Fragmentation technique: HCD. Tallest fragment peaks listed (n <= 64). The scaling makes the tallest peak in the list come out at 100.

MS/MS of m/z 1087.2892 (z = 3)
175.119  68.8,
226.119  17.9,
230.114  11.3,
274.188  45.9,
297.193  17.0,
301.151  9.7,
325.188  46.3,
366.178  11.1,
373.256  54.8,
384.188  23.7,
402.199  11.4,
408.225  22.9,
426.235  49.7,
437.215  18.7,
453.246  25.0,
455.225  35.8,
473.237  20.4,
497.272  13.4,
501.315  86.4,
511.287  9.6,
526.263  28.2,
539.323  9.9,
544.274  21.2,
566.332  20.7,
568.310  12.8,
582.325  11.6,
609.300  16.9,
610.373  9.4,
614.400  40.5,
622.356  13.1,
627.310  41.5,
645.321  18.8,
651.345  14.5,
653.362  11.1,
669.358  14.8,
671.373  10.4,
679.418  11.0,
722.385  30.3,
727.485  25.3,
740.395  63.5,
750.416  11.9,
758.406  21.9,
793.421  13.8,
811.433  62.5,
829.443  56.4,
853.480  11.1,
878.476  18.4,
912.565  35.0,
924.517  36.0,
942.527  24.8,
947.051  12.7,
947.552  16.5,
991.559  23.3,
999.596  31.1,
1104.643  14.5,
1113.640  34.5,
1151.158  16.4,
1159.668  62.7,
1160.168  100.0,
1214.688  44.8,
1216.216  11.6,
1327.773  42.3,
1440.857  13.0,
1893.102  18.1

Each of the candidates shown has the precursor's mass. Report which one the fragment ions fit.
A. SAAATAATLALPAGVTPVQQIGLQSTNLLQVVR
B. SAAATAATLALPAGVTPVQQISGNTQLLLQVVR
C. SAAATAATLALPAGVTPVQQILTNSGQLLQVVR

The peptide is SAAATAATLALPAGVTPVQQILTNSGQLLQVVR (C). Counting the matched b and y ions gives 21 for A, 21 for B and 25 for C.

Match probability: 99%
Peak labels: 175.119: y1, 226.119: int PAG, 230.114: b3, 274.188: y2, 301.151: b4, 325.188: int PVQ, 373.256: y3, 384.188: b5-H2O, 402.199: b5, 426.235: int TPVQ, 453.246: int PVQQ, 455.225: b6-H2O, 473.237: b6, 501.315: y4, 526.263: b7-H2O, 544.274: b7, 566.332: int PVQQI, 614.400: y5, 627.310: b8-H2O, 645.321: b8, 679.418: int PVQQIL, 727.485: y6, 740.395: b9-H2O, 758.406: b9, 811.433: b10-H2O, 829.443: b10, 912.565: y8, 924.517: b11-H2O, 942.527: b11, 947.051: y17^2, 947.552: y17^2 iso1, 999.596: y9, 1113.640: y10, 1151.158: y22-NH3^2, 1159.668: y22^2, 1160.168: y22^2 iso1, 1214.688: y11, 1216.216: y23^2, 1327.773: y12, 1440.857: y13, 1893.102: y17